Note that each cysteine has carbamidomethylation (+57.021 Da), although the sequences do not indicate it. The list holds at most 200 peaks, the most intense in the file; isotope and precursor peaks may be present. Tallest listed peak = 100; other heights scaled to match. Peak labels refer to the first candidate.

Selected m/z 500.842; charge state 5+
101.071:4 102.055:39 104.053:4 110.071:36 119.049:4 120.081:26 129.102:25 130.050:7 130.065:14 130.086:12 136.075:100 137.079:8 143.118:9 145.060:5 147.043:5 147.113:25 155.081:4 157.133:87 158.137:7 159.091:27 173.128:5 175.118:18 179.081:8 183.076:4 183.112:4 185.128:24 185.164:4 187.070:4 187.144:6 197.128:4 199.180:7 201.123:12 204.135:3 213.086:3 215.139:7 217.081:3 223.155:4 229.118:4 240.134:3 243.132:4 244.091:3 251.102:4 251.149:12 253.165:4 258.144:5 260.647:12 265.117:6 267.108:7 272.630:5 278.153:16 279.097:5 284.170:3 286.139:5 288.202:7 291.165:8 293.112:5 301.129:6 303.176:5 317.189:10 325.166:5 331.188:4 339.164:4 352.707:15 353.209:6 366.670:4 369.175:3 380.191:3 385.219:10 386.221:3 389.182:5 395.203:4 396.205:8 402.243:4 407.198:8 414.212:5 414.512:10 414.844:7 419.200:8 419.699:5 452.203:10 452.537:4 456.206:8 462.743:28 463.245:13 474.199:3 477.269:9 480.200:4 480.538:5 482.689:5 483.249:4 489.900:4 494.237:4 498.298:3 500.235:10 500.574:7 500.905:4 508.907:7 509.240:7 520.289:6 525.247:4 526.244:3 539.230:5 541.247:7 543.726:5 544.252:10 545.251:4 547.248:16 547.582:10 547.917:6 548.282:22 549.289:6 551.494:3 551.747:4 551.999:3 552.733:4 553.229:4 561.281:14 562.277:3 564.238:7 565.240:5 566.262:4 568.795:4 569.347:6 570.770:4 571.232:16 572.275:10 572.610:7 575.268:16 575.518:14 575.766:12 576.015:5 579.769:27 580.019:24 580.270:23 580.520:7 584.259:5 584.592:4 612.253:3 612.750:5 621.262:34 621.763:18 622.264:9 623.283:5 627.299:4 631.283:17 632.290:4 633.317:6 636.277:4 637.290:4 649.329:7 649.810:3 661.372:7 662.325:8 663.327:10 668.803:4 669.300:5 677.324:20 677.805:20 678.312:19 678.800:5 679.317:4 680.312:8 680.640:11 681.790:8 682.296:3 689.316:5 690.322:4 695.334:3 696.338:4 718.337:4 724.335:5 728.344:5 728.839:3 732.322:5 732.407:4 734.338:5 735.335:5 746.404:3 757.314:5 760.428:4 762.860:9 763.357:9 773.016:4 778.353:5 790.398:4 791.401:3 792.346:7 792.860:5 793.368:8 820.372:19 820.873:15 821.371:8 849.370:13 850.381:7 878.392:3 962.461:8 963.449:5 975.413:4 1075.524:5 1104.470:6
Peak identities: 147.113 (y1+); 278.153 (y2+); 407.198 (y3+); 544.252 (y4+); 272.630 (y4++); 631.283 (y5+); 732.322 (y6+); 366.670 (y6++); 975.413 (y8+); 1104.470 (y9+); 552.733 (y9++); 621.262 (y10++); 414.512 (y10+++); 677.805 (y11++); 452.203 (y11+++); 734.338 (y12++); 489.900 (y12+++); 762.860 (y13++); 508.907 (y13+++); 820.372 (y14++); 547.248 (y14+++); 185.128 (b2+); 569.347 (b5+); 732.407 (b6+); 129.102 (y1-H2O+); 130.086 (y1-NH3+); 389.182 (y3-H2O+); 526.244 (y4-H2O+); 543.726 (y9-H2O++); 612.253 (y10-H2O++); 612.750 (y10-NH3++); 668.803 (y11-H2O++); 669.300 (y11-NH3++); 157.133 (a2+); 286.139 (int DGI); 380.191 (int LHE); 385.219 (int IRD); 494.237 (int LHEN); 548.282 (int IRDY); 564.238 (int RDYE); 102.055 (Imm-E); 104.053 (Imm-M); 110.071 (Imm-H); 136.075 (Imm-Y); 137.079 (Imm-Y isotope); 158.137 (a2+ isotope); 386.221 (int IRD isotope); 414.844 (y10+++ isotope); 452.537 (y11+++ isotope); 509.240 (y13+++ isotope); 545.251 (y4+ isotope); 547.582 (y14+++ isotope); 547.917 (y14+++ 2nd isotope); 549.289 (int IRDY isotope); 565.240 (int RDYE isotope); 621.763 (y10++ isotope); 622.264 (y10++ 2nd isotope); 632.290 (y5+ isotope); 678.312 (y11++ isotope); 763.357 (y13++ isotope); 820.873 (y14++ isotope); 821.371 (y14++ 2nd isotope)
Best candidate: ALIRDYEDGILHENETSHEMK, 99%
Elemental formula: C106H166N30O38S
From protein: Protein mono-ADP-ribosyltransferase PARP4 (PARP4, Q9UKK3)
Protein positions: 1131-1151
Measured neutral mass: 2499.174 Da

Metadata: Sample organism: Homo sapiens. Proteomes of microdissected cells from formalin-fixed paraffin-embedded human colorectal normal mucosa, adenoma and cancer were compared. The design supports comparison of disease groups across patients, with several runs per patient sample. Experimental condition: material: colorectal tissue, microdissected cells (FFPE); clinical group: adenoma. The digestion used trypsin. The fragmentation method was HCD.